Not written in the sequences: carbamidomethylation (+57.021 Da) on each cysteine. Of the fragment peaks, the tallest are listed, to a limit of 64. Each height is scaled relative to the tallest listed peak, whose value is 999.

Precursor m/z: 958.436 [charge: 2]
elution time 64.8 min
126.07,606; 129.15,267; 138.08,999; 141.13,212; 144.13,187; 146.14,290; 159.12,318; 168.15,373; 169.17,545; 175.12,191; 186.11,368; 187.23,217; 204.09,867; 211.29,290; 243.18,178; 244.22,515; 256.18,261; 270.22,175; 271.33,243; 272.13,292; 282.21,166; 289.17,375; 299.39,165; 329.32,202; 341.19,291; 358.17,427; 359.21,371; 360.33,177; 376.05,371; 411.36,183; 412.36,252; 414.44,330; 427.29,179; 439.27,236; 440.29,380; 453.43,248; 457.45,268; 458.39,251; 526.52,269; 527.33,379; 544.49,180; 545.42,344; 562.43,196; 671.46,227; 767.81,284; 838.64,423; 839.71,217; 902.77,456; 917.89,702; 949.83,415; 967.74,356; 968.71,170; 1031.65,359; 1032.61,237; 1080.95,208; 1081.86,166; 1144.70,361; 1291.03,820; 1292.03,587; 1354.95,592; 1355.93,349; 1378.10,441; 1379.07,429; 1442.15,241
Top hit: QCSVSPLLEACAFM(ox)MR [0.50] / QCSVSPLLEACAFMM(ox)R [0.45]
The doubt is over which residue is modified.
Observed mass: 1914.857 Da
Explained peaks (top candidate): 175.12: y1 | 453.43: y3 | 671.46: y5 | 902.77: y7 | 1031.65: y8 | 1144.70: y9 | 1354.95: y11 | 289.17: b2 | 562.43: b5 | 271.33: b2-H2O | 272.13: b2-NH3 | 358.17: b3-H2O | 457.45: b4-H2O | 544.49: b5-H2O | 545.42: b5-NH3 | 949.83: p-H2O^2 | 1032.61: y8 isotope | 1355.93: y11 isotope

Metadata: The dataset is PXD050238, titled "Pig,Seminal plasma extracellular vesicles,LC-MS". Species sampled: Sus scrofa domesticus. Proteomics of seminal plasma extracellular vesicles from boars with extremely high or low sperm motility, to find protein biomarkers related to sperm motility. Twelve boars were studied, six per motility group. Conditions of this sample: strain: Yorkshire; material: seminal plasma extracellular vesicles; extract: ultracentrifugation-isolated vesicles, urea lysis, FASP trypsin digest. The digesting enzyme was trypsin. Tandem mass spectra were obtained on Orbitrap Fusion by means of HCD fragmentation. Expect fragment mass errors of up to 0.5 m/z.